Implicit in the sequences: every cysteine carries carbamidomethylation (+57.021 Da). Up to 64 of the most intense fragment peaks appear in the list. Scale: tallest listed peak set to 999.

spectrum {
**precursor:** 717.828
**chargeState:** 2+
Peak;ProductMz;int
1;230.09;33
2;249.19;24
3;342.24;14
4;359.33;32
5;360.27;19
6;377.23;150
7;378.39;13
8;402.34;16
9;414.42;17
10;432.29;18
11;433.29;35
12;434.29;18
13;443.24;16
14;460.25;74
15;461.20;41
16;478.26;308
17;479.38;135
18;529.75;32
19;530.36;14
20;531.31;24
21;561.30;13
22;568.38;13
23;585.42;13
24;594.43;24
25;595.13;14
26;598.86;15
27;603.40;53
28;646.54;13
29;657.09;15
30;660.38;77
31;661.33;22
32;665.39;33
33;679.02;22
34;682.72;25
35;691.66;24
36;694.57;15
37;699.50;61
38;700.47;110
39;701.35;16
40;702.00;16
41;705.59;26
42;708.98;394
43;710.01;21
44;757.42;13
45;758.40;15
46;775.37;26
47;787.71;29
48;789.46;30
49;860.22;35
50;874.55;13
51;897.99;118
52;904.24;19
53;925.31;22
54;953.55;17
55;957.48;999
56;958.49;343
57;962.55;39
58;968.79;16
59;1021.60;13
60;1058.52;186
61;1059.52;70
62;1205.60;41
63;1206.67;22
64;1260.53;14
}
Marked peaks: y4 = 531.31 | y5 = 660.38 | y6 = 789.46 | y8 = 957.48 | y9 = 1058.52 | y9²⁺ = 529.75 | y10 = 1205.60 | y10²⁺ = 603.40 | b2 = 230.09 | b3 = 377.23 | b4 = 478.26 | b7 = 775.37 | b11 = 1260.53 | y10-H2O²⁺ = 594.43 | b4-H2O = 460.25 | prec-H2O²⁺ = 708.98 | b3 13C = 378.39 | y5 13C = 661.33 | y8 13C = 958.49 | y9 13C = 1059.52 | y10 13C = 1206.67
Peptide call: NDFTPAEEEQVR
Certainty: secure
Modified residues: none; Elemental formula: C60H91N17O24; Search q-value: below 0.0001; Residues the ladder does not order: N1-D2, P5-A6, E9-V11

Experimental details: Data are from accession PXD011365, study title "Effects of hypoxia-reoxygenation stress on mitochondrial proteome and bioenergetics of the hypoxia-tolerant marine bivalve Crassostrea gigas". The sample material stems from Magallana gigas. Sample details: material: gill mitochondria; extract: phosphoprotein-enriched mitochondrial proteins. Protease used: trypsin. Fragment tolerance: 0.5 m/z.